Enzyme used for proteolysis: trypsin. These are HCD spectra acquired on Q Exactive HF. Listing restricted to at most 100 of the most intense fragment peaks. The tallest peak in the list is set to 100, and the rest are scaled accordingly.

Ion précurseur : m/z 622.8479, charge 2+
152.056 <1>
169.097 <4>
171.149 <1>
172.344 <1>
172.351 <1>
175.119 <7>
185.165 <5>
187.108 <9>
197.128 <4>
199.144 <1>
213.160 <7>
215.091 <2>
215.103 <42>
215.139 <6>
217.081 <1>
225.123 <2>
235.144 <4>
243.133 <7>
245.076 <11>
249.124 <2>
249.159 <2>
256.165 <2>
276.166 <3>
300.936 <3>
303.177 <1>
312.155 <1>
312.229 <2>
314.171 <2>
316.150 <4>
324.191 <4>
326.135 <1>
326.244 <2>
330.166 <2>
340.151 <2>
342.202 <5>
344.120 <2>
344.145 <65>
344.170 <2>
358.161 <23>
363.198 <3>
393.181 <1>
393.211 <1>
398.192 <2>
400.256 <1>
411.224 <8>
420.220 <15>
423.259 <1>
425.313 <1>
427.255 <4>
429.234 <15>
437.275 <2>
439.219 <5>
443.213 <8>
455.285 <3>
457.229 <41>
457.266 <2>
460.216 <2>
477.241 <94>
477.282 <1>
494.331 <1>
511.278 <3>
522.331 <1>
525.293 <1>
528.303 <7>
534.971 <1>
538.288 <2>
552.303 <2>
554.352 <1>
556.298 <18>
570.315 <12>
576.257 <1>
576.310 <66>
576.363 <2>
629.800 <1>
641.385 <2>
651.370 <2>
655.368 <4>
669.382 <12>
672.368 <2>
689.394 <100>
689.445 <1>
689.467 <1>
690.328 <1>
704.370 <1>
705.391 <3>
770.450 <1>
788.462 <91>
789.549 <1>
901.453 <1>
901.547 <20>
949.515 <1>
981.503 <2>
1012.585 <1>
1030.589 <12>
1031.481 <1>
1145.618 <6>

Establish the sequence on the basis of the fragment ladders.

The neutral mass of the precursor (m/z 622.8479, 2+) is 1243.681 Da.

The y ions, taken from the C-terminus, build up from water plus a proton (19.018):
y1 175.119: +156.101 = R
y2 276.166: +101.047 = T
y3 363.198: +87.032 = S
y4 420.220: +57.022 = G
y5 477.241: +57.021 = G
y6 576.310: +99.069 = V
y7 689.394: +113.084 = L/I
y8 788.462: +99.068 = V
y9 901.547: +113.085 = L/I
y10 1030.589: +129.042 = E
y11 1145.618: +115.029 = D
Final y -> MH+: 99.07 = V

b ions read from the N-terminal end; the starting point is a proton (1.007):
b2 215.103: +214.096 = a gap that could be D + V
b3 344.145: +129.042 = E
b4 457.229: +113.084 = L/I
b5 556.298: +99.069 = V
b6 669.382: +113.084 = L/I

Assigned peptide VDEIVLVGGSTR, theoretical mass 1243.677 Da. The mass differences alone cannot distinguish L from I.

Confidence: 0.99
Peak labels:
mz,ion
175.119,y1
185.165,internal IV-CO
187.108,a2
213.160,internal IV
215.103,b2
215.139,internal EI-CO
217.081,internal DE-CO
225.123,internal EI-H2O
243.133,internal EI
245.076,internal DE
276.166,y2
312.229,internal VLV
316.150,a3
324.191,internal EIV-H2O
326.135,b3-H2O
326.244,internal IVL
340.151,internal DEI-H2O
342.202,internal EIV
344.145,b3
358.161,internal DEI
363.198,y3
420.220,y4
425.313,internal IVLV
429.234,a4
439.219,b4-H2O
455.285,internal EIVL
457.229,b4
460.216,y5-NH3
477.241,y5
528.303,a5
538.288,b5-H2O
556.298,b5
576.310,y6
641.385,a6
651.370,b6-H2O
669.382,b6
672.368,y7-NH3
689.394,y7
770.450,y8-H2O
788.462,y8
901.547,y9
1012.585,y10-H2O
1030.589,y10
1145.618,y11